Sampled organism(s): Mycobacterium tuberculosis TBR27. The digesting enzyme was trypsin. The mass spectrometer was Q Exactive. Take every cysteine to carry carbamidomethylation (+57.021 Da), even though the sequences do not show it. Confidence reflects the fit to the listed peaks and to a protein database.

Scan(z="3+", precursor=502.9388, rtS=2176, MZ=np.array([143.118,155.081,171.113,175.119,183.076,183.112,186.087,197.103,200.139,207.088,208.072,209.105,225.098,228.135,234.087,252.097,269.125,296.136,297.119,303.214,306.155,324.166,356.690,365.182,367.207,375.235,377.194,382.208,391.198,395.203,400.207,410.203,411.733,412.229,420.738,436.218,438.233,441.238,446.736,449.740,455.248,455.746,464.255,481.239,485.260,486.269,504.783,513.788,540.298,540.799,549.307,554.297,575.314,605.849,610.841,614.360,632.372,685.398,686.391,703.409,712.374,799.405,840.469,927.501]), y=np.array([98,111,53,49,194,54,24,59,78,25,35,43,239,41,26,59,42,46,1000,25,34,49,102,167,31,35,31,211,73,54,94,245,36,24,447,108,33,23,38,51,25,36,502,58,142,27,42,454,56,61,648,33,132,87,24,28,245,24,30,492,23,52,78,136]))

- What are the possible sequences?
  (pyro)-QANLAVSHAESIRK
Reliability: 0.99
Other candidates: none found

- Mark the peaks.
  143.118	int(AV-CO)
155.081	a2
171.113	int(AV)
183.076	b2
186.087	int(AN)
197.103	int(SH-CO)
200.139	y3-NH3^2
207.088	int(SH-H2O)
209.105	int(HA)
225.098	int(SH)
228.135	int(NL)
269.125	a3
296.136	int(SHA)
297.119	b3
303.214	y2
306.155	int(VSH-H2O)
324.166	int(VSH)
382.208	a4
395.203	int(AVSH)
410.203	b4
411.733	y7-H2O^2
412.229	y7-NH3^2
420.738	y7^2
455.248	y8-H2O^2
464.255	y8^2
481.239	b5
486.269	int(ESIR)
504.783	y9-H2O^2
513.788	y9^2
540.298	y10-H2O^2
540.799	y10-H2O^2+i
549.307	y10^2
605.849	y11^2
614.360	y5-H2O
632.372	y5
685.398	y6-H2O
703.409	y6
840.469	y7
927.501	y8

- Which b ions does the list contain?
  b2, b3, b4 and b5.